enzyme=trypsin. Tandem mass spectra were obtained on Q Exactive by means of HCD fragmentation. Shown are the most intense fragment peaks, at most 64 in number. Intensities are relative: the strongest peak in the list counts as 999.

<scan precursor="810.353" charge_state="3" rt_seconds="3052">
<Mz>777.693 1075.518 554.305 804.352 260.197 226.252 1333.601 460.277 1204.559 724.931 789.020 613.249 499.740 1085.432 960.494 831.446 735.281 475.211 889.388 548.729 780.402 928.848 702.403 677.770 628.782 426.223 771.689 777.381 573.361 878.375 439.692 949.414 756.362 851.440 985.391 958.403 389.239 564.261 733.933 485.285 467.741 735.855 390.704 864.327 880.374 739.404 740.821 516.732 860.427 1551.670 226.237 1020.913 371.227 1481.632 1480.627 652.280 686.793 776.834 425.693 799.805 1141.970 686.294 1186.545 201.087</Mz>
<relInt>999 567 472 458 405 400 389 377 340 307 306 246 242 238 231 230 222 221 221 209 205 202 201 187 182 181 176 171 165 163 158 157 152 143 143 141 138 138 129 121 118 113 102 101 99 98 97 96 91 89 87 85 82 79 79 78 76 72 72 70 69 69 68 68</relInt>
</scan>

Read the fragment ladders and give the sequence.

The precursor appears at m/z 810.353 with charge 3+; its neutral mass is 2428.037 Da.

y series | from C-terminus | start H2O + H+ (19.018):
y2 260.197: +241.179 = a gap consistent with K + L/I
y3 389.239: +129.042 = E
y4 460.277: +71.038 = A
y5 573.361: +113.084 = L/I
y6 702.403: +129.042 = E
y7 831.446: +129.043 = E
y8 960.494: +129.048 = E
y9 1075.518: +115.024 = D
y10 1204.559: +129.041 = E
y11 1333.601: +129.042 = E
y12 1480.627: +147.026 = M(+15.99)
y13 1551.670: +71.043 = A
Remainder from the last y ion to MH+: 877.37 = an unassigned stretch

b fragments, read from the N-terminus, starting with one proton (1.007):
b 485.285: +484.278 = an unassigned stretch
b 652.280: +166.995 = S(+79.97)
b 878.375: +226.095 = a gap consistent with E + P
b 949.414: +71.039 = A

Reading, N- to C-terminus: <gap 484.278>S[+79.9663]<gap 226.095>AM[+15.9949]EEDEEELAE<gap 241.179> (unresolved stretches are given as masses). Each L may be isoleucine.

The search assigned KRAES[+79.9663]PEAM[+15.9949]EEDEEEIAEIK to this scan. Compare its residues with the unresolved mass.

484.278 Da is KRAE, whose residues add up to 484.276.
226.095 Da is PE, whose residues add up to 226.095.
241.179 Da is IK, whose residues add up to 241.179.
Its calculated mass is 2428.035 Da, and the precursor gives 2428.037.

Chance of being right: 99%
Peak identities: 201.087 (internal AE) | 260.197 (y2+) | 371.227 (y3-H2O+) | 389.239 (y3+) | 390.704 (b7-H3PO4++) | 426.223 (b8-H3PO4++) | 439.692 (b7++) | 460.277 (y4+) | 475.211 (b8++) | 485.285 (b4+) | 499.740 (b9-H3PO4++) | 548.729 (b9++) | 554.305 (b5-H3PO4+) | 564.261 (b10-H3PO4++) | 573.361 (y5+) | 613.249 (b10++) | 628.782 (b11-H3PO4++) | 652.280 (b5+) | 677.770 (b11++) | 686.294 (b12-H3PO4++) | 686.793 (b12-H3PO4++ M+1) | 702.403 (y6+) | 735.281 (b12++) | 740.821 (y12++) | 777.693 (parent-H3PO4+++) | 780.402 (b7-H3PO4+) | 789.020 (parent-CH4SO+++) | 799.805 (b13++) | 804.352 (parent-H2O+++) | 831.446 (y7+) | 851.440 (b8-H3PO4+) | 864.327 (b14++) | 878.375 (b7+) | 889.388 (y15++) | 928.848 (b15++) | 949.414 (b8+) | 960.494 (y8+) | 985.391 (b16++) | 1020.913 (b17++) | 1075.518 (y9+) | 1085.432 (b18++) | 1141.970 (b19++) | 1186.545 (y10-H2O+) | 1204.559 (y10+) | 1333.601 (y11+) | 1480.627 (y12+) | 1481.632 (y12+ M+1) | 1551.670 (y13+)